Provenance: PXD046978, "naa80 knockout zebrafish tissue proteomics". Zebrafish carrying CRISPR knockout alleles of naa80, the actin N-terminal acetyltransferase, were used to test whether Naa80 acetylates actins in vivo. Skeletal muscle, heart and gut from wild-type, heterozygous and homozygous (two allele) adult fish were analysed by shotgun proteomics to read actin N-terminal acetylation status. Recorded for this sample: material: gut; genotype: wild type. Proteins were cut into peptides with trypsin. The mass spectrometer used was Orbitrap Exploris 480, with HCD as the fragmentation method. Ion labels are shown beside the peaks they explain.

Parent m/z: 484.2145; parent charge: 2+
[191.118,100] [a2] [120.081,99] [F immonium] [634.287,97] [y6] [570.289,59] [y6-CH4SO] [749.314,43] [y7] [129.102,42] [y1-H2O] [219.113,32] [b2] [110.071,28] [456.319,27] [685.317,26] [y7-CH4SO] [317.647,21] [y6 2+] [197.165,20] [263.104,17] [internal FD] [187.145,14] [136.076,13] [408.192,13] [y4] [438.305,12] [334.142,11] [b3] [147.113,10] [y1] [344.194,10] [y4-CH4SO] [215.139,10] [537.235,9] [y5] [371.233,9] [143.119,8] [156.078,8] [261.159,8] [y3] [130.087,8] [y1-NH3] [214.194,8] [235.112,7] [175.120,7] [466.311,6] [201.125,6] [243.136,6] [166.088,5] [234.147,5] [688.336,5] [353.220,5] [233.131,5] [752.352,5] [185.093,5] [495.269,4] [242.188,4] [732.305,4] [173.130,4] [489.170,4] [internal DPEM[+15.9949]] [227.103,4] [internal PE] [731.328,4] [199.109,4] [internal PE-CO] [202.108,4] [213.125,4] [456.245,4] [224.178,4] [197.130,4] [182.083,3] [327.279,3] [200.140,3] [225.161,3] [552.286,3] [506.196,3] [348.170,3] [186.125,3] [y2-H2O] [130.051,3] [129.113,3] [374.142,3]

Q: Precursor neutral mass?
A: It is 966.414 Da, since (m/z − 1.00728) × 2 gives that value.

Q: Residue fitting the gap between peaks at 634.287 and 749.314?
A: The spacing comes out at 115.027. That corresponds to aspartate (D), residue mass 115.027.

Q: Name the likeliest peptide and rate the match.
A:
1) AFDPEM[+15.9949]GGK (prob. 99%)

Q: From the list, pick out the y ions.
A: y1, y3, y4, y5, y6 and y7.

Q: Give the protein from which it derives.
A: Heat shock 70 kDa protein 4 (hspa4b, Q7ZUM5), residues 226 to 234.

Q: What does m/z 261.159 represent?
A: m/z 261.159 corresponds to y3, i.e. the last 3 residues (GGK), charge 1+.